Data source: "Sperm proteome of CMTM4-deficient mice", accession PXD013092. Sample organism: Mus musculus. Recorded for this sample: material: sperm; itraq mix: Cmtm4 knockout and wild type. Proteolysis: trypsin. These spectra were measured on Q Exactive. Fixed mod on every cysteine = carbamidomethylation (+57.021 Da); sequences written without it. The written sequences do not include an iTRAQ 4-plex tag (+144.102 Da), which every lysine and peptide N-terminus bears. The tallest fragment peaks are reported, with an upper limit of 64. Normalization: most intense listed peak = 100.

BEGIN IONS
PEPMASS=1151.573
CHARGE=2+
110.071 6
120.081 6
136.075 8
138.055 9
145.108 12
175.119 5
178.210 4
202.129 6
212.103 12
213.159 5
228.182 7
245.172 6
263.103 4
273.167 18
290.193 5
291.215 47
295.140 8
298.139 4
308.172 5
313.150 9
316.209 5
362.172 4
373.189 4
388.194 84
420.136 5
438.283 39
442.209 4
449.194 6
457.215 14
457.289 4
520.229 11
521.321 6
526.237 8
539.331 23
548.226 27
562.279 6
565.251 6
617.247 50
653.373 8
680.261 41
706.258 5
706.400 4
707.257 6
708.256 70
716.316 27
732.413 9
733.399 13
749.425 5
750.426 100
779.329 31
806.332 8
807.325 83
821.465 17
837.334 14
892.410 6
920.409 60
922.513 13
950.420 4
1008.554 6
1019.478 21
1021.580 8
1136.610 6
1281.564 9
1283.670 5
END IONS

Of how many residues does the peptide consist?
Peptide length = 18 residues.

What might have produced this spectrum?
GADCCVLVFDVTAPNTFK
Confidence: 0.99

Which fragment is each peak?
291.22 y1; 438.28 y2; 539.33 y3; 653.37 y4; 750.43 y5; 821.47 y6; 922.51 y7; 1021.58 y8; 1136.61 y9; 1283.67 y10; 202.13 b1; 273.17 b2; 388.19 b3; 548.23 b4; 708.26 b5; 807.33 b6; 920.41 b7; 1019.48 b8; 1281.56 b10; 521.32 y3-H2O; 732.41 y5-H2O; 733.40 y5-NH3; 245.17 a2; 520.23 a4; 680.26 a5; 779.33 a6; 892.41 a7; 212.10 int(PN); 213.16 int(VL); 263.10 int(FD); 295.14 int(PNT-H2O); 313.15 int(PNT); 362.17 int(VFD); 373.19 int(CVL); 420.14 int(CCV); 120.08 immonium F; 145.11 whole tag

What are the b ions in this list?
b1, b2, b3, b4, b5, b6, b7, b8 and b10.

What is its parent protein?
Ras-related protein Rab-7a (Rab7a, P51150), residues 80 to 97.

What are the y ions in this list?
y1, y2, y3, y4, y5, y6, y7, y8, y9 and y10.

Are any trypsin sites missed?
No, none.